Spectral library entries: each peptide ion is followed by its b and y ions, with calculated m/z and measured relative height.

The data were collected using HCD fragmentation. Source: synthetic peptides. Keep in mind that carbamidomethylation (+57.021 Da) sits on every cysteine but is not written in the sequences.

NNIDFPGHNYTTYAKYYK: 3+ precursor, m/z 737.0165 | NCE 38
147.113	320	y1
229.093	999	b2
237.123	30	y3^2+
310.176	440	y2
342.177	150	b3
473.239	420	y3
601.334	180	y4
672.372	180	y5
726.351	110	y11^2+
803.388	260	y13^2+
835.435	110	y6
876.923	40	y14^2+
936.483	80	y7
1037.530	160	y8
1200.594	130	y9
1314.636	130	y10
1508.717	40	y12

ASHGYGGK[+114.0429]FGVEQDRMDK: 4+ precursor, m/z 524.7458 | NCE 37
147.113	330	y1
159.076	120	b2
262.140	140	y2
296.135	290	b3
353.157	310	b4
393.180	70	y3
396.687	100	y6^2+
436.704	40	b8^2+
461.208	330	y7^2+
478.225	40	b13^3+
510.238	50	b9^2+
510.743	310	y8^2+
516.220	300	b5
539.253	999	y9^2+
549.281	340	y4
573.242	180	b6
612.788	819	y10^2+
630.263	280	b7
664.308	350	y5
733.856	70	y11^2+
762.367	50	y12^2+
774.347	120	b14^2+
792.367	529	y6
872.401	90	b8
921.409	909	y7
1020.478	100	y8
1077.499	300	y9
1224.568	70	y10

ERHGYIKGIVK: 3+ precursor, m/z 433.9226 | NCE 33
147.113	989	y1
212.109	240	b3^2+
240.619	200	b4^2+
246.181	410	y2
272.694	50	y5^2+
286.151	290	b2
322.151	260	b5^2+
329.237	30	y6^2+
359.265	50	y3
378.693	40	b6^2+
416.287	589	y4
423.210	100	b3
442.741	160	b7^2+
471.251	949	b8^2+
480.231	629	b4
527.793	250	b9^2+
544.382	539	y5
577.327	70	b10^2+
643.295	999	b5
657.466	140	y6
756.379	519	b6
884.474	90	b7
941.495	100	b8

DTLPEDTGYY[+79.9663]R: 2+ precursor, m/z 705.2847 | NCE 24
217.082	70	b2
330.166	30	b3
540.705	999	y8^2+
597.247	180	y9^2+
638.233	30	y4
739.281	40	y5
854.308	50	y6
983.351	30	y7
1080.403	470	y8
1193.487	10	y9

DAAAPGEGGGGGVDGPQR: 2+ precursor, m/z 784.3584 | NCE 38
175.119	80	y1
187.071	549	b2
258.108	579	b3
329.146	50	b4
400.230	40	y3
457.252	999	y4
572.279	80	y5
620.289	180	y14^2+
671.347	20	y6
728.369	40	y7
783.327	70	b10
785.390	60	y8
842.411	70	y9
899.433	90	y10
956.454	240	y11
1085.497	60	y12
1142.518	150	y13
1239.571	220	y14

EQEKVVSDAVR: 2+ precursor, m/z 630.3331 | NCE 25
175.119	140	y1
258.108	190	b2
274.187	20	y2
345.224	420	y3
387.151	130	b3
437.261	130	y8^2+
460.251	80	y4
501.783	180	y9^2+
515.246	60	b4
547.283	480	y5
565.812	190	y10^2+
614.314	300	b5
646.352	999	y6
713.383	130	b6
745.420	819	y7
873.515	400	y8
915.442	140	b8
986.479	20	b9
1002.558	400	y9
1085.547	40	b10

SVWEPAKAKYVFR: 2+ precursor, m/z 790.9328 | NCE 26
175.119	91	y1
187.108	91	b2
373.187	272	b3
502.230	182	b4
540.322	863	y9^2+
584.319	45	y4
604.843	182	y10^2+
697.883	726	y11^2+
712.414	45	y5
783.451	136	y6
911.546	91	y7
982.583	45	y8
1079.636	999	y9
1208.679	136	y10
1394.758	45	y11

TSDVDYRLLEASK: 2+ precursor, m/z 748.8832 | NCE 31
147.113	695	y1
189.087	304	b2
234.145	999	y2
304.114	695	b3
305.182	825	y3
403.182	87	b4
434.225	391	y4
490.282	652	y8^2+
518.209	217	b5
547.309	130	y5
547.796	87	y9^2+
596.796	130	b10^2+
597.330	695	y10^2+
654.843	391	y11^2+
660.393	130	y6
698.359	478	y12^2+
816.494	130	y7
837.374	174	b7
950.458	217	b8
979.557	739	y8
1063.542	434	b9
1094.584	565	y9
1192.584	912	b10
1263.622	565	b11
1308.679	304	y11
1350.654	348	b12

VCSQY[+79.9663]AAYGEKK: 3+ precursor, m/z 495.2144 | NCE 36
147.113	240	y1
231.140	10	y4^2+
260.106	360	b2
275.208	669	y2
312.671	150	y5^2+
347.138	60	b3
348.190	10	y6^2+
404.250	100	y3
461.272	999	y4
475.197	310	b4
505.223	60	y8^2+
569.252	40	y9^2+
612.768	160	y10^2+
624.335	899	y5
692.784	90	y11^2+
695.372	629	y6
718.227	330	b5
766.409	470	y7
789.264	80	b6
860.301	30	b7
1009.439	460	y8
1137.498	30	y9
1224.530	30	y10

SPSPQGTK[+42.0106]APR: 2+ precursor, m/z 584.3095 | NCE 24
185.092	160	b2
272.124	120	b3
272.172	70	y2
343.209	50	y3
400.225	30	y7^2+
448.751	999	y8^2+
492.267	589	y9^2+
497.235	50	b5
513.314	50	y4
540.793	110	y10^2+
614.362	40	y5
671.383	180	y6
799.442	60	y7
825.410	20	b8
896.495	360	y8
983.527	160	y9